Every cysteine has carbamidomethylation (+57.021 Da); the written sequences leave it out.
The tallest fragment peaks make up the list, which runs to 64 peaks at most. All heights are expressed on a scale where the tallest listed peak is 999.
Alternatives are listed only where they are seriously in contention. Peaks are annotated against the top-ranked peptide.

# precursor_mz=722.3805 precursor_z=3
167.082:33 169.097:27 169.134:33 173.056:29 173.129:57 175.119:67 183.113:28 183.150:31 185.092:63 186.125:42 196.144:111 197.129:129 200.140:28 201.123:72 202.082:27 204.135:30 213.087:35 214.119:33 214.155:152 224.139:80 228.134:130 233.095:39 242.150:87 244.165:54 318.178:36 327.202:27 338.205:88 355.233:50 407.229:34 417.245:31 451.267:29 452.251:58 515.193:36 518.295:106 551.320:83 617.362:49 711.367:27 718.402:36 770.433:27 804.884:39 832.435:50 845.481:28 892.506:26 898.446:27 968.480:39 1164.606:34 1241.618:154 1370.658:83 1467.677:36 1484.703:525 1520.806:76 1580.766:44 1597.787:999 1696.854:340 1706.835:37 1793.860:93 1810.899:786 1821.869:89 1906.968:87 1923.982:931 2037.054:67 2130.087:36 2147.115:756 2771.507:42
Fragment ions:
  175.119 y1
  1241.618 y10
  1370.658 y11
  1484.703 y12
  1597.787 y13
  1696.854 y14
  1810.899 y15
  1923.982 y16
  2037.054 y17
  242.150 b2
  355.233 b3
  1467.677 y12-NH3
  1580.766 y13-NH3
  1793.860 y15-NH3
  1906.968 y16-NH3
  224.139 b2-H2O
  338.205 b3-NH3
  451.267 b4-H2O
  452.251 b4-NH3
  551.320 b5-NH3
  214.155 a2
  186.125 internal-NV-CO
  200.140 internal-LN-CO
  214.119 internal-NV
  228.134 internal-LN
  327.202 internal-LNV
Matches:
1. QLLNVINENFGTLAFCRR (99%)
PTMs: only the fixed ones
Formula: C95H153N29O27S
Explained intensity: 67%
Bonds covered: 9 of 17
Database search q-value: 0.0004
Species: Nematostella vectensis
Neutral mass: 2164.120 Da
Residues the ladder does not order: N9-R17

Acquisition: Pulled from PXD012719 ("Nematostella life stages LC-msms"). Sample origin: Nematostella vectensis. Digestion of the proteins employed trypsin. The mass spectrometer was Q Exactive. Processing: isotope clusters collapsed and converted to charge 1; other peaks left as measured.